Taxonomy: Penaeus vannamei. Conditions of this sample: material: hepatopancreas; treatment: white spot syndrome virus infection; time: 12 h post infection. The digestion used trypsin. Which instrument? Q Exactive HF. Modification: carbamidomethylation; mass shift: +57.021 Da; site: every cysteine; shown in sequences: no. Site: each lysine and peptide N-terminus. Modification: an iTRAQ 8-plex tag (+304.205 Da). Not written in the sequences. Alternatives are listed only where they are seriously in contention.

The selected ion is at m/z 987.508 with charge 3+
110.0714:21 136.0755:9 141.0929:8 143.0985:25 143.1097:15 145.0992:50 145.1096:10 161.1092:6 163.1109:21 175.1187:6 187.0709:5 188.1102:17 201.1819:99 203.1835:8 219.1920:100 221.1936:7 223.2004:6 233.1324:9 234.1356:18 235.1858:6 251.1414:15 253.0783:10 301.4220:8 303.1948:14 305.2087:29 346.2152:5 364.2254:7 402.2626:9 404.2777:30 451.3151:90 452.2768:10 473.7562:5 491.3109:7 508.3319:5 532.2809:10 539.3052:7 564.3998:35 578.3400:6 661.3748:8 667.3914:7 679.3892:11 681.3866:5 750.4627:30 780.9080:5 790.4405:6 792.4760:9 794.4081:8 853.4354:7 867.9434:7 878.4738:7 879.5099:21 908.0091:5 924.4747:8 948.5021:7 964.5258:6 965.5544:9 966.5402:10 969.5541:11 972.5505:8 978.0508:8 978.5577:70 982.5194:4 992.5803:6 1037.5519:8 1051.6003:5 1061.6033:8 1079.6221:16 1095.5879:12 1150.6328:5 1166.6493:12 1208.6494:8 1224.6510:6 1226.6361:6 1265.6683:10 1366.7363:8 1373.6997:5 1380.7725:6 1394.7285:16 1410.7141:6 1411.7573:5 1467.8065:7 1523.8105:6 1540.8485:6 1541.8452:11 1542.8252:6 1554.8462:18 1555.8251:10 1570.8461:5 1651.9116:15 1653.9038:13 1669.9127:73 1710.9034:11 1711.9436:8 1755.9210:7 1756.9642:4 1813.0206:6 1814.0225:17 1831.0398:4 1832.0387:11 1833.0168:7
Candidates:
1) FSAAGN[+0.9840]ALIDQGHFMGEEISEK, probability 95%
Formula: C116[13C]14H202N32[15N]2O42S
Theoretical neutral mass: 2959.4847 Da
Cleavages seen: 13 of 21
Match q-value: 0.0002
Neutral mass: 2959.502 Da
Annotation:
110.0714,Imm-H
451.3151,y1
452.2768,b1
539.3052,b2
667.3914,y3
681.3866,b4
794.4081,b13(2+)
853.4354,b6
867.9434,b14(2+)
924.4747,b7
1037.5519,b8
1095.5879,y7
1150.6328,b9
1226.6361,y8
1265.6683,b10
1373.6997,y9